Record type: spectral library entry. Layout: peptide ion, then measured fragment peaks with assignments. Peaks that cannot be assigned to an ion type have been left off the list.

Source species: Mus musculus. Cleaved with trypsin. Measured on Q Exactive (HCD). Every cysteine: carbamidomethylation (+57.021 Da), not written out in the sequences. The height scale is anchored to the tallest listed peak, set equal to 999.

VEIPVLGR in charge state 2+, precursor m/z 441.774
70.065 / 552 = imm P, 72.081 / 609 = imm V, 84.044 / 200 = imm E-H2O, 86.097 / 999 = imm L/I, 102.055 / 227 = imm E,
169.133 / 77 = int. PV-CO, 175.118 / 111 = y1, 197.127 / 94 = int. PV, 201.122 / 390 = a2, 229.117 / 730 = b2,
271.176 / 216 = y5^2, 328.196 / 49 = y3-NH3, 342.202 / 59 = b3, 345.224 / 61 = y3, 444.292 / 58 = y4,
541.344 / 767 = y5, 654.427 / 113 = y6, 783.468 / 41 = y7
Posterior probability: 99%